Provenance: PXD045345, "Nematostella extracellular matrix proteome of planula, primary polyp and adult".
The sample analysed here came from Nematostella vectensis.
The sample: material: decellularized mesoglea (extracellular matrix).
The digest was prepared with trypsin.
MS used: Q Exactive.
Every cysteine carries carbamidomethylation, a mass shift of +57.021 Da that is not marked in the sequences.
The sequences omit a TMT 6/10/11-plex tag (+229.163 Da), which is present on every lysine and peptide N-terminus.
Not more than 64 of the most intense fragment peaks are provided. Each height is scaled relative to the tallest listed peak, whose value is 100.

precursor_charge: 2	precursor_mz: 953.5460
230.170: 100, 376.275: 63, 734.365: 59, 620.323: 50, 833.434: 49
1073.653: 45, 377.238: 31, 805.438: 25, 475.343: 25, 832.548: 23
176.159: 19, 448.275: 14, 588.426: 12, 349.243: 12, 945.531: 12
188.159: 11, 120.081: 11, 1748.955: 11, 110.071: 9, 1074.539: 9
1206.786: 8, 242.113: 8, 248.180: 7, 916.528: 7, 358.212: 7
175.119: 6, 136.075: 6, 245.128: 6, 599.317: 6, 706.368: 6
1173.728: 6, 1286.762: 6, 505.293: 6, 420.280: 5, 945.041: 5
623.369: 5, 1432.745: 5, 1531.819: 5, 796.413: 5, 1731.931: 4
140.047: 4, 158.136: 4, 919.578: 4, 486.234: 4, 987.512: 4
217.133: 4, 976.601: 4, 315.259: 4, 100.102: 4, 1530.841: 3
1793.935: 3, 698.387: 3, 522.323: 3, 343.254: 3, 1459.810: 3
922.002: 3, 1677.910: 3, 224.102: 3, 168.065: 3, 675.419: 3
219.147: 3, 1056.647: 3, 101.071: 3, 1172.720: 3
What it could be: {"FAGDNVPGSPFLVK": 0.99}
Modified residues: only the fixed ones
Elemental formula: C84[13C]8H142N18[15N]2O23
Calculated mass: 1905.0766 Da
Precursor error: +0.5 ppm
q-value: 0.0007
Protein's organism: Nematostella vectensis
Observed mass: 1905.077 Da
Residues the ladder does not order: P10-F11
Identified fragments: 120.081: immonium F; 217.133: internal-PF-CO; 224.102: internal-PGS-H2O; 230.170: tag ion; 242.113: internal-PGS; 245.128: internal-PF; 349.243: a1; 358.212: internal-PFL; 376.275: y1; 377.238: b1; 420.280: a2; 448.275: b2; 475.343: y2; 486.234: internal-PGSPF; 505.293: b3; 588.426: y3; 599.317: internal-PGSPFL; 620.323: b4; 706.368: a5; 734.365: b5; 805.438: a6; 832.548: y5; 833.434: b6; 919.578: y6; 976.601: y7; 987.512: b8; 1073.653: y8; 1074.539: b9; 1172.720: y9; 1286.762: y10